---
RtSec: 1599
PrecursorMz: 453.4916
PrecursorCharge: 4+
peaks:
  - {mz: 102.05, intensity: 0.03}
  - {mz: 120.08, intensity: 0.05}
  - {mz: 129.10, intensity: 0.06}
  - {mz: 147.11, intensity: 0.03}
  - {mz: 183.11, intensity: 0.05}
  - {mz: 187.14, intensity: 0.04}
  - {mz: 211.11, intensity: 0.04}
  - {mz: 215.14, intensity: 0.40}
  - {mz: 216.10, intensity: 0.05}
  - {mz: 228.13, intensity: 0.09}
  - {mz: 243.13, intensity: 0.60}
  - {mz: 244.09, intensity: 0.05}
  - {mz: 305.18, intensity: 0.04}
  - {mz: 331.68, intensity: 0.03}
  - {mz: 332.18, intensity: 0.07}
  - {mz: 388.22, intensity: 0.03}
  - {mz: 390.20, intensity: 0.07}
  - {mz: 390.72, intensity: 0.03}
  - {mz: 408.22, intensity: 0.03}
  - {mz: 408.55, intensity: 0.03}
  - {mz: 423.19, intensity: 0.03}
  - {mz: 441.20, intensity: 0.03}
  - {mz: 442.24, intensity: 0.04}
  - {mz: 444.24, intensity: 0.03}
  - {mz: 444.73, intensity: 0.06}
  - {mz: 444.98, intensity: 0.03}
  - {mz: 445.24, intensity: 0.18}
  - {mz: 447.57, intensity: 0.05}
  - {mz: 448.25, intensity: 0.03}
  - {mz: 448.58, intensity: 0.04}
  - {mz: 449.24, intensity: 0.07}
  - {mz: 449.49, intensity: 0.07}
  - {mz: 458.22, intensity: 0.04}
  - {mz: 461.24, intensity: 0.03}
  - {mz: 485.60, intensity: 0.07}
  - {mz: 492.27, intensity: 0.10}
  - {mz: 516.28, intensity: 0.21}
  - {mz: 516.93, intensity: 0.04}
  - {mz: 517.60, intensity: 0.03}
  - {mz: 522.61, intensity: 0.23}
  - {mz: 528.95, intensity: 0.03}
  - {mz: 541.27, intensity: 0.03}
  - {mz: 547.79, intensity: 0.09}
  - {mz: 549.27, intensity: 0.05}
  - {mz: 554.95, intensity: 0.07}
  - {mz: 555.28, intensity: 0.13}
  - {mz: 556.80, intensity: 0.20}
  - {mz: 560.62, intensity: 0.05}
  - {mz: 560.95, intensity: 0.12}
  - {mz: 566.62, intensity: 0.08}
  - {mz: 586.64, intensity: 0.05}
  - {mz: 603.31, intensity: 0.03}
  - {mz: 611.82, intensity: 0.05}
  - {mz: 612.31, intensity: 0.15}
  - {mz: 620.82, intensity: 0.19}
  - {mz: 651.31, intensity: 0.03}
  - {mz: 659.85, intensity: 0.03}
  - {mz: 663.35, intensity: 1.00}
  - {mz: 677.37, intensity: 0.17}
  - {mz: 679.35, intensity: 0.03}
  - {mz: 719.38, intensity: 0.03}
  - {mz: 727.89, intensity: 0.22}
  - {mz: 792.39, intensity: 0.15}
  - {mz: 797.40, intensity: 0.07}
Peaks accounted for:
- Imm-E, 102.05
- y1-H2O, 129.10
- y1, 147.11
- b2-NH3, 211.11
- b2, 228.13
- y3, 305.18
- y7-NH3++, 390.72
- b4-NH3, 441.20
- y4, 442.24
- p-NH3++++, 449.24
- p-NH3++++ 13C, 449.49
- b4, 458.22
- y12+++, 485.60
- y8++, 492.27
- y9-H2O++, 547.79
- y9++, 556.80
- y14+++, 566.62
- y10-H2O++, 611.82
- y10-NH3++, 612.31
- y10++, 620.82
- y11++, 677.37
- y12-NH3++, 719.38
- y12++, 727.89
Peptide candidates: {"LNETLQEWQKVHGTK": "99%"}
Modified residues: none
Precursor error: -0.0 ppm
Precursor neutral mass: 1809.937 Da

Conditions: Sample conditions: run type: standard. How were the ions fragmented? By HCD. The peptides are synthetic standards.